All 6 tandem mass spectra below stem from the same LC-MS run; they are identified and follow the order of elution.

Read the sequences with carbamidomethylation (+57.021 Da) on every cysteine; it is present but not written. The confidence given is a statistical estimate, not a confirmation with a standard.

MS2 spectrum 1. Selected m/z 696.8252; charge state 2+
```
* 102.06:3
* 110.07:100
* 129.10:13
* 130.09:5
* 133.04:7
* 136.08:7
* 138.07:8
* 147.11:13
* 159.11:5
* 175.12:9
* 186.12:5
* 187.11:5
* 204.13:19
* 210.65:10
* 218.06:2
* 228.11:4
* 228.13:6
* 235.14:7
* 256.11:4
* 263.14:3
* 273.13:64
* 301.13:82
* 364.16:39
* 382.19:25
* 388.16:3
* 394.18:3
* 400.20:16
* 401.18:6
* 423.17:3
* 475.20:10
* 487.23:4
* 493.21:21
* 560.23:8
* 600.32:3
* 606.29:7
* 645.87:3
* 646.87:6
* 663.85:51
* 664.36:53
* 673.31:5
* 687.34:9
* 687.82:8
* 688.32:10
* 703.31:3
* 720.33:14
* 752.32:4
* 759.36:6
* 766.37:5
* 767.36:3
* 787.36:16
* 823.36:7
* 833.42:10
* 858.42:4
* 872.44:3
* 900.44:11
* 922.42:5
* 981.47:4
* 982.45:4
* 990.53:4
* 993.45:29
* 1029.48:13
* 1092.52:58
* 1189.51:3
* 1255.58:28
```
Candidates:
1) HYVCLNIECGK - 99%
Mods: only the fixed ones | Termini: one end was not made by the enzyme
Peak assignments:
m/z 147.11: y1
m/z 204.13: y2
m/z 364.16: y3
m/z 493.21: y4
m/z 606.29: y5
m/z 720.33: y6
m/z 833.42: y7
m/z 993.45: y8
m/z 1092.52: y9
m/z 1255.58: y10
m/z 301.13: b2
m/z 400.20: b3
m/z 560.23: b4
m/z 673.31: b5
m/z 787.36: b6
m/z 394.18: b6(2+)
m/z 900.44: b7
m/z 1029.48: b8
m/z 1189.51: b9
m/z 129.10: y1-18
m/z 130.09: y1-17
m/z 186.12: y2-18
m/z 187.11: y2-17
m/z 475.20: y4-18
m/z 703.31: y6-17
m/z 382.19: b3-18
m/z 273.13: a2
m/z 759.36: a6
m/z 872.44: a7
m/z 687.82: prec-18(2+)
m/z 688.32: prec-17(2+)
m/z 218.06: internal CG
m/z 228.13: internal LN
m/z 235.14: internal YV-28
m/z 263.14: internal YV
m/z 388.16: internal CLN
m/z 423.17: internal YVC
m/z 487.23: internal VCLN
m/z 102.06: E immonium
m/z 110.07: H immonium
m/z 133.04: C(cam) immonium
m/z 136.08: Y immonium

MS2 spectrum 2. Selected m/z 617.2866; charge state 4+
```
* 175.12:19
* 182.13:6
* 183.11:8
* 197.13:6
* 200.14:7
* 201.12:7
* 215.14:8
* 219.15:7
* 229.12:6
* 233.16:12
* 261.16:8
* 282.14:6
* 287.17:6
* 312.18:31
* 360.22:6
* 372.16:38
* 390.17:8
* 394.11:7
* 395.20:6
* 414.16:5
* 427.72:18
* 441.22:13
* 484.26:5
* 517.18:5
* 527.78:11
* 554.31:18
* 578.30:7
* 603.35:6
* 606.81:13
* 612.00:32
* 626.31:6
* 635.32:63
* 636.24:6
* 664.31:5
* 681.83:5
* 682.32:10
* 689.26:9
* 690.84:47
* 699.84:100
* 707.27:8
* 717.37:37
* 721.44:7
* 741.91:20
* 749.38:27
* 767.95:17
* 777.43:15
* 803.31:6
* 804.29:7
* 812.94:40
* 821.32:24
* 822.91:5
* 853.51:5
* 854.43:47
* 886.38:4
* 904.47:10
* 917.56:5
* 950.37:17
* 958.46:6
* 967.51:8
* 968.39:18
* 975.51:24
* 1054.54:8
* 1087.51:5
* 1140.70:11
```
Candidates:
1) ELM[+15.9949]MDANFVEGGTSIHYLEHR via the M+1 peak - 98%
Mods: oxidation on M3
Peak assignments:
m/z 175.12: y1
m/z 312.18: y2
m/z 441.22: y3
m/z 554.31: y4
m/z 717.37: y5
m/z 854.43: y6
m/z 427.72: y6(2+)
m/z 967.51: y7
m/z 484.26: y7(2+)
m/z 1054.54: y8
m/z 527.78: y8(2+)
m/z 578.30: y9(2+)
m/z 606.81: y10(2+)
m/z 635.32: y11(2+)
m/z 699.84: y12(2+)
m/z 749.38: y13(2+)
m/z 822.91: y14(2+)
m/z 390.17: b3
m/z 636.24: b5
m/z 707.27: b6
m/z 821.32: b7
m/z 968.39: b8
m/z 626.31: y11-18(2+)
m/z 690.84: y12-18(2+)
m/z 372.16: b3-18
m/z 689.26: b6-18
m/z 803.31: b7-18
m/z 804.29: b7-17
m/z 950.37: b8-18
m/z 215.14: a2
m/z 183.11: internal SI-18
m/z 201.12: internal SI
m/z 229.12: internal VE
m/z 394.11: internal M[+15.9949]MD

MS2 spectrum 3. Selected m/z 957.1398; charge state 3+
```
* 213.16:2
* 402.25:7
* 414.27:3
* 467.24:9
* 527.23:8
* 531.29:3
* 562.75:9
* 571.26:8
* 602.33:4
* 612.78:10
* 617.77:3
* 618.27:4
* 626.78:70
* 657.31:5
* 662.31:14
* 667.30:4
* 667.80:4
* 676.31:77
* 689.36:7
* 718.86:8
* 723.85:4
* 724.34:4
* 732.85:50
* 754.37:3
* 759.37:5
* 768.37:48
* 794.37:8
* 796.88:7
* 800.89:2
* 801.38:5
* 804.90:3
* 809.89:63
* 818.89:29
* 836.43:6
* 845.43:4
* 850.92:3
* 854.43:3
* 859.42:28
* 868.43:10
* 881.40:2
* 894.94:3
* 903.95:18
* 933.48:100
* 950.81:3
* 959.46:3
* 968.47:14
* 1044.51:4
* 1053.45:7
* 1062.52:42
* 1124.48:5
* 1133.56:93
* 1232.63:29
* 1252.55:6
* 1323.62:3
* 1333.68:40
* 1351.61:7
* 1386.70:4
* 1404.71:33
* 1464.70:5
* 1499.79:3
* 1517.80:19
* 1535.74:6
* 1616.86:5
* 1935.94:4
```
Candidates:
1) WRDGAAHSGDAQVLATVAEPFSAEGGLR via the M+1 peak - 99%
Mods: none
Peak assignments:
m/z 402.25: y4
m/z 531.29: y5
m/z 602.33: y6
m/z 689.36: y7
m/z 836.43: y8
m/z 933.48: y9
m/z 467.24: y9(2+)
m/z 1062.52: y10
m/z 1133.56: y11
m/z 1232.63: y12
m/z 1333.68: y13
m/z 1404.71: y14
m/z 1517.80: y15
m/z 1616.86: y16
m/z 657.31: b6
m/z 794.37: b7
m/z 881.40: b8
m/z 1053.45: b10
m/z 527.23: b10(2+)
m/z 1124.48: b11
m/z 562.75: b11(2+)
m/z 1252.55: b12
m/z 626.78: b12(2+)
m/z 1351.61: b13
m/z 676.31: b13(2+)
m/z 1464.70: b14
m/z 732.85: b14(2+)
m/z 1535.74: b15
m/z 768.37: b15(2+)
m/z 818.89: b16(2+)
m/z 868.43: b17(2+)
m/z 903.95: b18(2+)
m/z 1935.94: b19
m/z 968.47: b19(2+)
m/z 1044.51: y10-18
m/z 1386.70: y14-18
m/z 1499.79: y15-18
m/z 617.77: b12-18(2+)
m/z 618.27: b12-17(2+)
m/z 667.30: b13-18(2+)
m/z 667.80: b13-17(2+)
m/z 723.85: b14-18(2+)
m/z 724.34: b14-17(2+)
m/z 759.37: b15-18(2+)
m/z 809.89: b16-18(2+)
m/z 859.42: b17-18(2+)
m/z 894.94: b18-18(2+)
m/z 959.46: b19-18(2+)
m/z 1323.62: a13
m/z 950.81: prec-18(3+)
m/z 213.16: internal VL

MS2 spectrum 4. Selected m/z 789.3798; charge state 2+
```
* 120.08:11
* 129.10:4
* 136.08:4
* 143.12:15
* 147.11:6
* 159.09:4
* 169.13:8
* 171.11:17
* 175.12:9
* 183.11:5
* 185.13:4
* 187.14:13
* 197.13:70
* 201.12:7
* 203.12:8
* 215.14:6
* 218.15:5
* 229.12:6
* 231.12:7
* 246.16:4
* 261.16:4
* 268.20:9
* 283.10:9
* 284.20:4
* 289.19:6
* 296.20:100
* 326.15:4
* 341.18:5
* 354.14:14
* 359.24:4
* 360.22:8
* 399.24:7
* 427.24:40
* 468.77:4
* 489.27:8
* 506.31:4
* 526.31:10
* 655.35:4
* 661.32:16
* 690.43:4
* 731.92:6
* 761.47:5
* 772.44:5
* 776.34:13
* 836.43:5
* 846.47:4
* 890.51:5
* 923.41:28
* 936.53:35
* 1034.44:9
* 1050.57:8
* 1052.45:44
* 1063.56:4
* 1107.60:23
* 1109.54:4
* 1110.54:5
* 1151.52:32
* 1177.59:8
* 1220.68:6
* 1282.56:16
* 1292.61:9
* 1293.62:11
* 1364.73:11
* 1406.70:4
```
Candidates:
1) [+26.0157]-IGVMVEFDGDEAAAK - 90%
Mods: an acetaldehyde adduct on the N-terminus
Peak assignments:
m/z 147.11: y1
m/z 218.15: y2
m/z 289.19: y3
m/z 360.22: y4
m/z 489.27: y5
m/z 661.32: y7
m/z 776.34: y8
m/z 923.41: y9
m/z 1052.45: y10
m/z 1151.52: y11
m/z 1282.56: y12
m/z 197.13: b2
m/z 296.20: b3
m/z 427.24: b4
m/z 526.31: b5
m/z 655.35: b6
m/z 129.10: y1-18
m/z 201.12: y2-17
m/z 1034.44: y10-18
m/z 169.13: a2
m/z 268.20: a3
m/z 399.24: a4
m/z 203.12: internal VM-28
m/z 229.12: internal VE
m/z 231.12: internal VM
m/z 120.08: F immonium

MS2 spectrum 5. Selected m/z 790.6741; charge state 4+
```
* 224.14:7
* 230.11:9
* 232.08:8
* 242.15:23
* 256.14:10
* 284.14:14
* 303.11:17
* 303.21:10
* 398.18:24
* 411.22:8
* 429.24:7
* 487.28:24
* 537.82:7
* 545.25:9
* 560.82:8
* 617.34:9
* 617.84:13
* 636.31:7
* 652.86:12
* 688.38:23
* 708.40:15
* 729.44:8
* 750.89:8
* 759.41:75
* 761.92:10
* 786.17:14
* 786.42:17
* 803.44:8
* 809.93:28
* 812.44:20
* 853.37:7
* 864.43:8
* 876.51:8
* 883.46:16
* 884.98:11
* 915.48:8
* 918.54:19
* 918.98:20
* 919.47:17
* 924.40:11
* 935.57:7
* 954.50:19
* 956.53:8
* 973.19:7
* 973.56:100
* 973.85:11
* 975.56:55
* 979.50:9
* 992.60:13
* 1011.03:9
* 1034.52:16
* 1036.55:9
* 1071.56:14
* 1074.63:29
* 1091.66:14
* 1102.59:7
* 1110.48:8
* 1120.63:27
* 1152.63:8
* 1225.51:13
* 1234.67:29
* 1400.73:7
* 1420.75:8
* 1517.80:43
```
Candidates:
1) QIVVREPIGVCAAFTPWNFPFNQAIRK via the M+1 peak - 99%
Mods: only the fixed ones
Peak assignments:
m/z 303.21: y2
m/z 729.44: y6
m/z 876.51: y7
m/z 973.56: y8
m/z 487.28: y8(2+)
m/z 1120.63: y9
m/z 560.82: y9(2+)
m/z 1234.67: y10
m/z 617.84: y10(2+)
m/z 1420.75: y11
m/z 1517.80: y12
m/z 759.41: y12(2+)
m/z 809.93: y13(2+)
m/z 883.46: y14(2+)
m/z 918.98: y15(2+)
m/z 954.50: y16(2+)
m/z 1034.52: y17(2+)
m/z 973.19: y25(3+)
m/z 242.15: b2
m/z 935.57: b8
m/z 992.60: b9
m/z 1091.66: b10
m/z 956.53: y8-17
m/z 750.89: y12-17(2+)
m/z 1400.73: y24-18(2+)
m/z 224.14: b2-18
m/z 708.40: b6-17
m/z 918.54: b8-17
m/z 975.56: b9-17
m/z 1074.63: b10-17
m/z 537.82: b10-17(2+)
m/z 617.34: b11-18(2+)
m/z 652.86: b12-18(2+)
m/z 688.38: b13-18(2+)
m/z 761.92: b14-18(2+)
m/z 812.44: b15-18(2+)
m/z 1011.03: b18-18(2+)
m/z 786.17: prec-17(4+)
m/z 232.08: internal CA
m/z 256.14: internal PW-28
m/z 284.14: internal PW
m/z 303.11: internal CAA
m/z 398.18: internal PWN
m/z 545.25: internal PWNF
m/z 786.42: prec-17(4+)+i

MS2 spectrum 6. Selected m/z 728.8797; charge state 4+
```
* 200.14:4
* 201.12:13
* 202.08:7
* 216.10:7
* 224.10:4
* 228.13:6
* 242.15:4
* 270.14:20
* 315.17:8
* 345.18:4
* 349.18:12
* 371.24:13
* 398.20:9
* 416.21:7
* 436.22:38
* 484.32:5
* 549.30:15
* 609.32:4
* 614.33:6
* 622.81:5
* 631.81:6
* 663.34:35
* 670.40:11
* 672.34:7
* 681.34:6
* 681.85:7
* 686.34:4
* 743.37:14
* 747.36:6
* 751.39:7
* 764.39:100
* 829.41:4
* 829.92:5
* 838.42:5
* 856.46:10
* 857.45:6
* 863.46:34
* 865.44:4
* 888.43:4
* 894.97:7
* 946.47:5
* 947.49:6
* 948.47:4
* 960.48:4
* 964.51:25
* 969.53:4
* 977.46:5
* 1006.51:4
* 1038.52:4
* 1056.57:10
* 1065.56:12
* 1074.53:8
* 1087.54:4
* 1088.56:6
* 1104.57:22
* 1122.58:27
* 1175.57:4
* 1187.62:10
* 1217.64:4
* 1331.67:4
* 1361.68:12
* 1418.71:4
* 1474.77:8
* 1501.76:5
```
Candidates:
1) SSLGAVQNRFDSVISNLGTTVTNLSSSR via the M+2 peak - 99%
Mods: none
Peak assignments:
m/z 349.18: y3
m/z 436.22: y4
m/z 549.30: y5
m/z 663.34: y6
m/z 764.39: y7
m/z 863.46: y8
m/z 964.51: y9
m/z 1065.56: y10
m/z 1122.58: y11
m/z 345.18: b4
m/z 416.21: b5
m/z 631.81: b12(2+)
m/z 1361.68: b13
m/z 681.34: b13(2+)
m/z 1474.77: b14
m/z 838.42: b16(2+)
m/z 894.97: b17(2+)
m/z 747.36: y7-17
m/z 947.49: y9-17
m/z 1104.57: y11-18
m/z 609.32: y12-18(2+)
m/z 1418.71: y14-18
m/z 270.14: b3-18
m/z 398.20: b5-18
m/z 622.81: b12-18(2+)
m/z 672.34: b13-18(2+)
m/z 200.14: internal VQ-28
m/z 201.12: internal SL
m/z 202.08: internal SN
m/z 216.10: internal TN
m/z 228.13: internal VQ
m/z 242.15: internal LGA
m/z 315.17: internal ISN
m/z 681.85: b13(2+)+i

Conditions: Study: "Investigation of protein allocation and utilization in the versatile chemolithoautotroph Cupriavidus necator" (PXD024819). The sample was obtained from Cupriavidus necator H16. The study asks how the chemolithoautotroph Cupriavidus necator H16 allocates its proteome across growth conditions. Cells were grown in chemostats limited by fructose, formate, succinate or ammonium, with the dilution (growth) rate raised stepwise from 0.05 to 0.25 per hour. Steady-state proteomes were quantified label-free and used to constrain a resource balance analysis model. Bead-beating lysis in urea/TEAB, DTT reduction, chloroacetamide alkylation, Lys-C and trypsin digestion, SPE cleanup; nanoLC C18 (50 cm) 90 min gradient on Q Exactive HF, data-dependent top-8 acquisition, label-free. The sample: strain: H16 (DSM 428); genome: GCA_000009285.2; material: whole cells; setting: chemostat steady state; medium: minimal medium, ammonium limitation (fructose carbon source); dilution rate: 0.25 per hour. Digestion was done with trypsin. The peptide ions were fragmented by HCD; the mass spectrometer was Q Exactive HF.